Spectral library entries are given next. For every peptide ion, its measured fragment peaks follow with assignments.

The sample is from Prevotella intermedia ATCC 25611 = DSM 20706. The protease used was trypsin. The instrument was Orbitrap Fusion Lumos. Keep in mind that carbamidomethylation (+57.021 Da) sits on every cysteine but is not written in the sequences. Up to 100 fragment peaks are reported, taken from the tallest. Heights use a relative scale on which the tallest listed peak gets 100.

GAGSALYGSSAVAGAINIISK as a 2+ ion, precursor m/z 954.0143
129.102 | 10 y1-H2O+;
136.075 | 9 immonium Y;
147.113 | 7 y1+;
157.097 | 8;
175.119 | 7;
178.246 | 16;
186.087 | 8 b3+;
197.128 | 7;
198.087 | 15 internal-AGS-H2O;
211.144 | 7;
216.097 | 9 internal-AGS;
224.102 | 7;
228.134 | 18 internal-IN;
234.145 | 31 y2+;
242.149 | 9 internal-AVA;
254.150 | 8;
255.108 | 9 b4-H2O+;
256.165 | 20;
269.124 | 11;
273.119 | 8 b4+;
281.124 | 7;
298.150 | 7;
299.134 | 9;
299.170 | 7 internal-AIN;
309.119 | 17;
311.171 | 13;
313.186 | 10 internal-AGAI;
316.162 | 10 a5+;
326.145 | 36 b5-H2O+;
341.181 | 10;
344.156 | 29 b5+;
347.228 | 34 y3+;
355.197 | 8;
368.191 | 9;
382.208 | 11;
394.207 | 14;
402.198 | 8;
411.234 | 12;
412.218 | 10;
417.212 | 8;
424.255 | 7;
427.230 | 10;
429.245 | 27 a6+;
439.229 | 39 b6-H2O+;
444.189 | 10;
452.250 | 7;
457.240 | 24 b6+;
460.313 | 18 y4+;
462.198 | 12;
469.276 | 14;
473.235 | 7;
474.232 | 7;
486.231 | 6;
489.209 | 13;
507.220 | 10;
512.318 | 7;
517.254 | 7;
523.285 | 8;
526.299 | 7;
540.313 | 20;
574.355 | 45 y5+;
575.283 | 12;
583.282 | 9;
589.274 | 8;
592.309 | 17 a7+;
601.292 | 8;
602.294 | 29 b7-H2O+;
620.303 | 12 b7+;
636.293 | 7;
639.381 | 7;
659.313 | 7 b8-H2O+;
687.440 | 20 y6+;
714.376 | 7;
758.478 | 10 y7+;
764.356 | 10 b9+;
798.464 | 7 y8-NH3+;
815.497 | 48 y8+;
884.488 | 8;
886.377 | 8;
886.533 | 78 y9+;
904.413 | 9 b11-H2O+;
941.503 | 16;
985.602 | 36 y10+;
1044.437 | 13;
1056.639 | 25 y11+;
1104.567 | 15;
1143.668 | 26 y12+;
1145.491 | 11;
1146.491 | 17;
1230.700 | 31 y13+;
1269.708 | 7 y14-H2O+;
1270.695 | 9 y14-NH3+;
1287.724 | 100 y14+;
1292.548 | 10;
1293.557 | 10;
1422.598 | 12;
1432.763 | 6;
1450.785 | 75 y15+;
1551.633 | 8;
1563.868 | 14 y16+
Estimated probability: 0.99

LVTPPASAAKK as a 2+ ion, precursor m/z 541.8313
84.081 | 17 immonium K-NH3;
86.097 | 25 immonium L/I;
95.227 | 2;
101.108 | 2 immonium K;
110.072 | 4;
125.108 | 2;
126.091 | 2;
127.087 | 3;
129.103 | 41 y1-H2O+;
130.087 | 5 y1-NH3+;
133.044 | 2;
136.076 | 12;
141.103 | 2;
147.114 | 16 y1+;
153.103 | 6;
155.082 | 2;
163.952 | 2;
170.130 | 5;
170.347 | 2;
171.114 | 23 internal-TP-CO;
175.120 | 6;
178.248 | 3;
181.098 | 6 internal-TP-H2O;
185.156 | 4;
185.166 | 69 a2+;
190.539 | 2;
192.102 | 2;
199.109 | 17 internal-TP;
201.125 | 8 internal-VT;
213.161 | 73 b2+;
226.119 | 3;
236.141 | 8;
237.124 | 2;
244.166 | 4;
249.160 | 2;
256.075 | 2;
257.893 | 2;
262.388 | 2;
263.152 | 7;
264.136 | 9;
270.182 | 3;
271.109 | 4;
281.162 | 3;
293.114 | 2;
307.146 | 8;
314.209 | 20 b3+;
315.364 | 2;
329.816 | 2;
336.708 | 14 y7++;
376.229 | 8 y8-H2O++;
385.235 | 93 y8++;
388.388 | 2;
392.316 | 2;
398.208 | 3 internal-PASAA;
408.194 | 8;
426.754 | 12 y9-H2O++;
435.759 | 36 y9++;
460.222 | 4;
476.289 | 6 y10-H2O++;
495.259 | 4 internal-PPASAA;
496.306 | 2;
501.754 | 4;
504.317 | 3 y5+;
510.270 | 19;
521.278 | 4;
524.764 | 4;
525.266 | 5;
526.301 | 4 internal-PASAAK;
532.266 | 3;
532.831 | 8 prec-H2O++;
533.277 | 38;
534.261 | 3;
535.265 | 3;
547.538 | 2;
575.355 | 3 y6+;
596.307 | 5;
599.263 | 3;
622.327 | 12;
623.355 | 13;
641.365 | 4;
672.409 | 63 y7+;
677.368 | 2;
712.344 | 2;
724.398 | 3;
751.446 | 4 y8-H2O+;
769.462 | 100 y8+;
775.413 | 2;
785.392 | 35;
818.428 | 3;
826.481 | 4;
852.502 | 4 y9-H2O+;
870.511 | 73 y9+;
891.438 | 10;
896.425 | 2;
898.417 | 4;
914.452 | 2;
920.422 | 8;
954.481 | 3;
955.437 | 6;
969.576 | 4 y10+
Estimated probability: 0.99